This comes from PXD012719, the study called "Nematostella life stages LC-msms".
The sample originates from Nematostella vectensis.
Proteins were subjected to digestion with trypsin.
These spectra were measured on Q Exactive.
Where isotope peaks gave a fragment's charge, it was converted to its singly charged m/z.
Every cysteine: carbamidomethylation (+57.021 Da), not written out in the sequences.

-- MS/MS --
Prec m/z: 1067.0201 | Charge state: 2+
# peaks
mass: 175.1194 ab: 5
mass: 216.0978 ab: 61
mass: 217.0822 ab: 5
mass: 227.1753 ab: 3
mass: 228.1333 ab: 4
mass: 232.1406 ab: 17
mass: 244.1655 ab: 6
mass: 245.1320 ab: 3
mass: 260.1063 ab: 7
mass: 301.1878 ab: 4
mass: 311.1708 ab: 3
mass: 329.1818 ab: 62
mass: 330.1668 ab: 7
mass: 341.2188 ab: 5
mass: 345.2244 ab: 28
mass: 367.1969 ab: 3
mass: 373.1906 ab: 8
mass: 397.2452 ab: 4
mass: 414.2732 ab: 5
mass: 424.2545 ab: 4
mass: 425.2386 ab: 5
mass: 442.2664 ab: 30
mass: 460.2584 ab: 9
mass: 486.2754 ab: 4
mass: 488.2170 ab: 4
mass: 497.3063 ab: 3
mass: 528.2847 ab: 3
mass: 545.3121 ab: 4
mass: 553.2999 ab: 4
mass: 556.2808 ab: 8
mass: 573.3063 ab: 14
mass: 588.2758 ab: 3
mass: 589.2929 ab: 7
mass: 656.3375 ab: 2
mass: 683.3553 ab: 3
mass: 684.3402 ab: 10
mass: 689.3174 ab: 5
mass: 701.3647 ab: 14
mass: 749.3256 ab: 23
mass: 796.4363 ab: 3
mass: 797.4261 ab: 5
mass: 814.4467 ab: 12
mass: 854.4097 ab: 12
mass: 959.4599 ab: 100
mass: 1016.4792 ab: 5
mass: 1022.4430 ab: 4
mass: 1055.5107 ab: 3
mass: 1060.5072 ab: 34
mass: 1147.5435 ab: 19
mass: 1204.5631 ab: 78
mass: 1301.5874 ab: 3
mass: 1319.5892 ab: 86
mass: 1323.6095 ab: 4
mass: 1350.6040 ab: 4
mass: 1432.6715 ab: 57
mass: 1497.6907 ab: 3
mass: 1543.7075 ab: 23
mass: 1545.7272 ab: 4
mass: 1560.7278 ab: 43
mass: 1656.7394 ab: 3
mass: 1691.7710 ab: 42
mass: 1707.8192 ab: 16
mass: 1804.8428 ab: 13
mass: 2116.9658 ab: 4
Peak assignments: {"y1": 175.1194, "y2": 232.1406, "y3": 345.2244, "y5": 589.2929, "y6": 749.3256, "y8": 959.4599, "y9": 1060.5072, "y10": 1147.5435, "y11": 1204.5631, "y12": 1319.5892, "y13": 1432.6715, "y14": 1560.7278, "y15": 1691.7710, "y16": 1804.8428, "b2": 216.0978, "b3": 329.1818, "b4": 442.2664, "b5": 573.3063, "b6": 701.3647, "b7": 814.4467, "y12-H2O": 1301.5874, "y14-NH3": 1543.7075, "b3-H2O": 311.1708, "b4-H2O": 424.2545, "b4-NH3": 425.2386, "b5-NH3": 556.2808, "b6-H2O": 683.3553, "b6-NH3": 684.3402, "b7-H2O": 796.4363, "b7-NH3": 797.4261, "b10-H2O": 1055.5107, "a3": 301.1878, "a4": 414.2732, "a5": 545.3121, "int IL": 227.1753, "int NI": 228.1333, "int LM": 245.1320, "int MQ": 260.1063, "int NIL": 341.2188, "int LMQ": 373.1906, "int ILMQ": 486.2754, "int MQLD": 488.2170}
Call: TNILMQLDGSTPICEDIGR, probability 0.99
Mods: only the fixed ones | Formula: C88H149N25O32S2 | Calculated mass: 2132.0242 Da | Error: +0.7 ppm | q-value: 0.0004 | Protein: Mitochondrial-processing peptidase subunit beta (NEMVEDRAFT_v1g168160, A7S9Y6) | Position in protein: 402-420 | Observed mass: 2132.026 Da | Residues whose order the peaks leave open: T1-N2, P12-I13, E15-D16